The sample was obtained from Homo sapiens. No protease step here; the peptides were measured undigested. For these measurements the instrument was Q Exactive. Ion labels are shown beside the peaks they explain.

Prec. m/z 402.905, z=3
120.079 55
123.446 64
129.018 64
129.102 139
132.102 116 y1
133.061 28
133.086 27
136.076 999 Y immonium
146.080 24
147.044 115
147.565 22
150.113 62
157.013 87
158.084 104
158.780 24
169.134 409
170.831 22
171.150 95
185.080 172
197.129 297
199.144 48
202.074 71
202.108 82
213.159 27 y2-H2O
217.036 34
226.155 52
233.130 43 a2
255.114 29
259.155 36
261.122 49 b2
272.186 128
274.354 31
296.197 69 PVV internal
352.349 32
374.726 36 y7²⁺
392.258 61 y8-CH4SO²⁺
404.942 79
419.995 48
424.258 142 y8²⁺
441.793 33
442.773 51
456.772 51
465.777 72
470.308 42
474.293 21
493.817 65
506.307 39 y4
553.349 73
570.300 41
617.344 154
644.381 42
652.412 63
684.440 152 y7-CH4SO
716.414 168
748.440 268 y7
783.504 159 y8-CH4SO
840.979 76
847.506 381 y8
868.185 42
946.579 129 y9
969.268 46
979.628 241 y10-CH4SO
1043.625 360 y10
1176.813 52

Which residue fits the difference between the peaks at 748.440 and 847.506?
The distance between the peaks is 99.066, which fits the residue mass of valine (V), 99.068.

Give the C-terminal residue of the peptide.
L/I (leucine or isoleucine).

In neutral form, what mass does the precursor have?
Applying (m/z − 1.00728) × 3 yields 1205.693 Da.

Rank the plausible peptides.
YPVVGGKKM[Oxidation]VL
Probability: 99%